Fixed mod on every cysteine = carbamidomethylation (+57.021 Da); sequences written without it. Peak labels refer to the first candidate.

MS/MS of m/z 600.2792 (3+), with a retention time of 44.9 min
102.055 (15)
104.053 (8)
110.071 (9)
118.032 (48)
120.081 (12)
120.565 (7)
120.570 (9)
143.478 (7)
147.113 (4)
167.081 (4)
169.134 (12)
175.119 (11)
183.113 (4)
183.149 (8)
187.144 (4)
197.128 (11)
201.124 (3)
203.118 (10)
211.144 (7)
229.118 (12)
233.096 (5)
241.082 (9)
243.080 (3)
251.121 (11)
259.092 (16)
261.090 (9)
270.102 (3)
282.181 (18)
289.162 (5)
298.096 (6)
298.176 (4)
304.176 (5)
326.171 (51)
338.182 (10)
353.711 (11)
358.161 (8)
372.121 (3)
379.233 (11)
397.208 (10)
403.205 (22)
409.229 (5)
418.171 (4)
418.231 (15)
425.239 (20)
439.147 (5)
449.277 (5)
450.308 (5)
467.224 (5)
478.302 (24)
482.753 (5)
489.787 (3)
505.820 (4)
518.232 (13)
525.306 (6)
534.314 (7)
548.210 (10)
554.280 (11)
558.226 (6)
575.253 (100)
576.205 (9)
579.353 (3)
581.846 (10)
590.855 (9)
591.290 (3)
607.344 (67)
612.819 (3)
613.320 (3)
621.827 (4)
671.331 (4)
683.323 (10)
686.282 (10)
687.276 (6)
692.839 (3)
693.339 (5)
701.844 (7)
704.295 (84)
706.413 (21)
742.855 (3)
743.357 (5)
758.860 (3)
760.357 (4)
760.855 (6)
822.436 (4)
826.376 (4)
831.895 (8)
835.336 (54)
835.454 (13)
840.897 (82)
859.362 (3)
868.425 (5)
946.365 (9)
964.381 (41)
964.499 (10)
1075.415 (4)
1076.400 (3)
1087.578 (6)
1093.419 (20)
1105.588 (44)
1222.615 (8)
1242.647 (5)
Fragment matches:
y1: 175.119
y2: 289.162
y3: 403.205
y4: 518.232
y5: 575.253
y6: 704.295
y7: 835.336
y7++: 418.171
y8: 964.381
y9: 1093.419
b2: 211.144
b3: 282.181
b4: 379.233
b5: 478.302
b6: 607.344
b7: 706.413
b8: 835.454
b9: 964.499
y5-NH3: 558.226
y6-H2O: 686.282
y8-H2O: 946.365
y9-H2O: 1075.415
y9-NH3: 1076.400
a2: 183.149
a5: 450.308
a6: 579.353
internal-PV-CO: 169.134
internal-PV: 197.128
internal-VE-CO: 201.124
internal-VE: 229.118
internal-EM-CO: 233.096
internal-EE-H2O: 241.082
internal-EM-H2O: 243.080
internal-EE: 259.092
internal-EM: 261.090
internal-PVE: 326.171
internal-EVE: 358.161
internal-APVE: 397.208
internal-PVEV: 425.239
internal-PVEVE: 554.280
internal-PVEVEE: 683.323
immonium E: 102.055
immonium M: 104.053
Potential peptides:
- [Delta:H(2)C(2)]-LAAPVEVEEMEGDNNR: 0.80

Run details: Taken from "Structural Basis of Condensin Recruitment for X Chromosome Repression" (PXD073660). Sampled organism(s): Caenorhabditis elegans. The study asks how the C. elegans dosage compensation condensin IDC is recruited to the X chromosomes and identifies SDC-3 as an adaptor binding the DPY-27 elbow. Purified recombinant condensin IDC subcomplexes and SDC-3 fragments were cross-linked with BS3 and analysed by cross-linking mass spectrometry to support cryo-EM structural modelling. Enzyme used for proteolysis: trypsin. The measurements were made on Orbitrap Ascend.